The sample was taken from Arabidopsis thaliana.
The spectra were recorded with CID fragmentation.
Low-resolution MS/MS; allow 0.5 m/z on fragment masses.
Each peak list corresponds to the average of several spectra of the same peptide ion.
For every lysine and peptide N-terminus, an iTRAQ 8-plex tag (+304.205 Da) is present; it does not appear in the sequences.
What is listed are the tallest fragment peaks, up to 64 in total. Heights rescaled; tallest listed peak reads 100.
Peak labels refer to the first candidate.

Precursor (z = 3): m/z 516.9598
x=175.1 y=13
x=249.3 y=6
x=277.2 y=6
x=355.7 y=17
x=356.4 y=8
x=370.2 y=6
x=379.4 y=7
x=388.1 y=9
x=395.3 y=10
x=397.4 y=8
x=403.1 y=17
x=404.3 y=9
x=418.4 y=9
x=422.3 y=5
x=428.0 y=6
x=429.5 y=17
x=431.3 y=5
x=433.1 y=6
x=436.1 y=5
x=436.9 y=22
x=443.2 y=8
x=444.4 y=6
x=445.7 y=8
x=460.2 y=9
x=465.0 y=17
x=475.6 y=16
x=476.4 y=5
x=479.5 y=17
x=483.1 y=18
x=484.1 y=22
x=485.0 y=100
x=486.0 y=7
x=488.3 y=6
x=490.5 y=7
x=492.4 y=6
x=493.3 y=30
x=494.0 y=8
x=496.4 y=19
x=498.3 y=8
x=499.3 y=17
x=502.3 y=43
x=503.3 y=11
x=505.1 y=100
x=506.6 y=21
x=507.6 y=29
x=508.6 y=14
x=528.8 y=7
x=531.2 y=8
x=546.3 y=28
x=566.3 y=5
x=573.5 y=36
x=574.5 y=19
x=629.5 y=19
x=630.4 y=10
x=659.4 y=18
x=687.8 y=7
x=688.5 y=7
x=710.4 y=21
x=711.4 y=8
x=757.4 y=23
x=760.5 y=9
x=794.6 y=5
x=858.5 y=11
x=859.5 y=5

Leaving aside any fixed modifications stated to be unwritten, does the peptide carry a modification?
None.

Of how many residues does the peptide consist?
The peptide is 11 residues long.

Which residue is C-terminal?
Arginine, i.e. R.

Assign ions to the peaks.
b7++ at 502.3, y10++ at 573.5, y4+ at 546.3, y5+ at 659.4, y1+ at 175.1, b5++ at 395.3, y3+ at 418.4, y6+ at 760.5, b6++ at 445.7, b4+ at 688.5, y8++ at 488.3, b8++ at 566.3, y7++ at 431.3

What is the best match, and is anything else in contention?
1. VAVNTTIQNER - 0.99

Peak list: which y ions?
y1, y3, y4, y5, y6, y7, y8 and y10.

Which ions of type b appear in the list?
b4, b5, b6, b7 and b8.

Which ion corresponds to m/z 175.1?
That peak, m/z 175.1, is y1+: the last residue (R), charge 1+.